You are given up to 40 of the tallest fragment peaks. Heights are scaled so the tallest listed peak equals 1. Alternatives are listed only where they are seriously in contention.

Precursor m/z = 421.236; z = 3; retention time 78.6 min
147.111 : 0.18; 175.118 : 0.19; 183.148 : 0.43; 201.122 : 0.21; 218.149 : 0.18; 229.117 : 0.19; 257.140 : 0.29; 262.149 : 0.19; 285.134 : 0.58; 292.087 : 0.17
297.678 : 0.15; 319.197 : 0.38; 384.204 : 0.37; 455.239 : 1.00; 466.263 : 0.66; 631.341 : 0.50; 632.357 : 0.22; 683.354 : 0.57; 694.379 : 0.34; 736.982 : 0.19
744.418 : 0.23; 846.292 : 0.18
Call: HFVAIDIFTAK, probability 99%
Modified residues: none; Monoisotopic mass: 1260.6867 Da; Matched intensity: 67%; Cleavages seen: 9 of 10; Precursor neutral mass: 1260.686 Da; Order taken from the database: H1-F2
Fragment ions:
147.111 : 0.18 = y1; 175.118 : 0.19 = n/a; 183.148 : 0.43 = n/a; 201.122 : 0.21 = y2-NH3; 218.149 : 0.18 = y2; 229.117 : 0.19 = internal-ID; 257.140 : 0.29 = a2; 262.149 : 0.19 = n/a; 285.134 : 0.58 = b2; 292.087 : 0.17 = n/a
297.678 : 0.15 = n/a; 319.197 : 0.38 = y3; 384.204 : 0.37 = b3; 455.239 : 1.00 = b4; 466.263 : 0.66 = y4; 631.341 : 0.50 = n/a; 632.357 : 0.22 = n/a; 683.354 : 0.57 = b6; 694.379 : 0.34 = y6; 736.982 : 0.19 = n/a
744.418 : 0.23 = n/a; 846.292 : 0.18 = n/a

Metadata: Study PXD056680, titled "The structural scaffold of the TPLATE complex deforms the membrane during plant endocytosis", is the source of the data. The sample analysed here came from Arabidopsis thaliana. The study determines the structure and flexibility of the plant TPLATE endocytic complex by integrative structural approaches including crosslinking mass spectrometry. Protein cleavage by trypsin.